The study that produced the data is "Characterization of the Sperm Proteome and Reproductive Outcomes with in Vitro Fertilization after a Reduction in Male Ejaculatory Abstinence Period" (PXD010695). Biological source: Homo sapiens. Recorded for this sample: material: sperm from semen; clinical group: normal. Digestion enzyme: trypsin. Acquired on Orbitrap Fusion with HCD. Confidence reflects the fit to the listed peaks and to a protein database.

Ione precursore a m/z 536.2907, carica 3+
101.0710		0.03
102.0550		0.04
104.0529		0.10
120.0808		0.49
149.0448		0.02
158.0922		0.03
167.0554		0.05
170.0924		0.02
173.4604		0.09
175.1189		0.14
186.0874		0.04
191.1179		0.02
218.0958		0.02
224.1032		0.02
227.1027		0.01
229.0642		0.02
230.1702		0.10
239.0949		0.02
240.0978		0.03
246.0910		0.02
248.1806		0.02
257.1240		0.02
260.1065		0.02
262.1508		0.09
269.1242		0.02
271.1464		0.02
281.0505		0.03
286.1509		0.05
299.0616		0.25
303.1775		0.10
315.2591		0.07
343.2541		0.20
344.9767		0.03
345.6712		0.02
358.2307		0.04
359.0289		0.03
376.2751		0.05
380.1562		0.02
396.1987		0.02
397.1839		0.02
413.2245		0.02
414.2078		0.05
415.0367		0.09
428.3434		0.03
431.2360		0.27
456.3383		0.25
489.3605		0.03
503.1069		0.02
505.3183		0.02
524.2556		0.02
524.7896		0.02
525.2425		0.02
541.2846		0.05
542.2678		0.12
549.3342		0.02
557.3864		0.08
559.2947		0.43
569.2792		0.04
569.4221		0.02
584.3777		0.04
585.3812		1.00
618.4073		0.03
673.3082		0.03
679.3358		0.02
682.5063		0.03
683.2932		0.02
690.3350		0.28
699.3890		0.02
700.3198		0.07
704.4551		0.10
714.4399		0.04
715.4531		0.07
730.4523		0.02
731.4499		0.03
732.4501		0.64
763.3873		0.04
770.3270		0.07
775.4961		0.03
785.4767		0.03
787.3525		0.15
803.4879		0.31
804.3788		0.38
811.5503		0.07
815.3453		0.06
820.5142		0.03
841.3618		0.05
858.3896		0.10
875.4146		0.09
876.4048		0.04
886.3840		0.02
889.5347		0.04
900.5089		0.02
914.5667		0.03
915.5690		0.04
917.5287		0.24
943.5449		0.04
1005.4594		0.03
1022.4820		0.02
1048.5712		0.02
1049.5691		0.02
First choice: [TMT6plex]-IIEFANMQQQR 0.99
Chemical formula: C67[13C]4H116N19[15N]O20S
Calculated monoisotopic mass: 1605.8500 Da
Share of listed intensity explained: 76%
Backbone bonds with an ion: 10 of 10
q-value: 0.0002
Stretches of unproven order: none
Fragment assignments: 175.1189 is y1, 303.1775 is y2, 431.2360 is y3, 559.2947 is y4, 690.3350 is y5, 345.6712 is y5++, 804.3788 is y6, 875.4146 is y7, 1022.4820 is y8, 343.2541 is b1, 456.3383 is b2, 585.3812 is b3, 732.4501 is b4, 803.4879 is b5, 917.5287 is b6, 1048.5712 is b7, 158.0922 is y1-NH3, 286.1509 is y2-NH3, 413.2245 is y3-H2O, 414.2078 is y3-NH3, 541.2846 is y4-H2O, 542.2678 is y4-NH3, 673.3082 is y5-NH3, 787.3525 is y6-NH3, 858.3896 is y7-NH3, 1005.4594 is y8-NH3, 714.4399 is b4-H2O, 785.4767 is b5-H2O, 900.5089 is b6-NH3, 315.2591 is a1, 428.3434 is a2, 557.3864 is a3, 704.4551 is a4, 775.4961 is a5, 889.5347 is a6, 186.0874 is int(AN), 218.0958 is int(NM-CO), 246.0910 is int(NM), 257.1240 is int(QQ), 260.1065 is int(MQ), 101.0710 is imm(Q), 102.0550 is imm(E), 104.0529 is imm(M), 120.0808 is imm(F), 230.1702 is cleaved tag, 1049.5691 is b7 13C